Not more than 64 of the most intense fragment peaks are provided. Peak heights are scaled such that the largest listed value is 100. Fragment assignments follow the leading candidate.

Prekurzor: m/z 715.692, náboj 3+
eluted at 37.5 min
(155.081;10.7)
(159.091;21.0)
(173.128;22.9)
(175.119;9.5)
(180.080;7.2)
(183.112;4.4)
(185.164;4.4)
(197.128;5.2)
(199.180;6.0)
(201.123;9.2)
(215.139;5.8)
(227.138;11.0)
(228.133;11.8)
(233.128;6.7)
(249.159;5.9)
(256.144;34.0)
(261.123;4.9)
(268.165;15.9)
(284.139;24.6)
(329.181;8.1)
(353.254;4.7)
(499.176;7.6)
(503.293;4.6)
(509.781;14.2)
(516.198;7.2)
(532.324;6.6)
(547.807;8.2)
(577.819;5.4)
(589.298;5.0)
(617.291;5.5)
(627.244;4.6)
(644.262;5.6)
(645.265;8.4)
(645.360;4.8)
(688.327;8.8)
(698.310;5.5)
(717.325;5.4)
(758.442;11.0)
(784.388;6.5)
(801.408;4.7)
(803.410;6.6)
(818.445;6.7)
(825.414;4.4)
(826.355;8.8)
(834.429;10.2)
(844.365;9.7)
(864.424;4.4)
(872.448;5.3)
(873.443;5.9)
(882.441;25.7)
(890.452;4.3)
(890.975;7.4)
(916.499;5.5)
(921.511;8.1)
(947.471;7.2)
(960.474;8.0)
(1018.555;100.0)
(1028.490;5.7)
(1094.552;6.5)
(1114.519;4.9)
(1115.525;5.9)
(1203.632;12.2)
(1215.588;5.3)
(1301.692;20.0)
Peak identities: 645.360 = y6, 758.442 = y7, 921.511 = y8, 1018.555 = y9, 509.781 = y9^2, 1301.692 = y11, 201.123 = b2, 329.181 = b3, 844.365 = b8, 183.112 = b2-H2O, 698.310 = b7-H2O, 826.355 = b8-H2O, 173.128 = a2, 617.291 = PYLNE internal, 688.327 = PYLNEA internal, 159.091 = immonium W
Assignment: TVQSDNAQPWPYLNEALAK, probability 0.90
PTMs: none | Theoretical neutral mass: 2144.0538 Da | Cleavages seen: 7 of 18 | Observed mass: 2144.054 Da | Stretches of unproven order: T1-V2, S4-Q8, P9-W10, N14-K19

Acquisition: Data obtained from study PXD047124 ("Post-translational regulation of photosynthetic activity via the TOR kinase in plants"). organism=Nicotiana benthamiana. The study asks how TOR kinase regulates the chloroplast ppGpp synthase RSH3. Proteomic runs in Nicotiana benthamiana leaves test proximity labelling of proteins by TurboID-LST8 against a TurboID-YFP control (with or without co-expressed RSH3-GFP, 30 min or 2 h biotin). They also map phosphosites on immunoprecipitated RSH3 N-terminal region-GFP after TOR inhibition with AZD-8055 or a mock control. Sample details: material: leaf; treatment: biotin labelling; extract: streptavidin enrichment of biotinylated proteins. Proteins were digested with trypsin. Spectra from Q Exactive, fragmentation method HCD.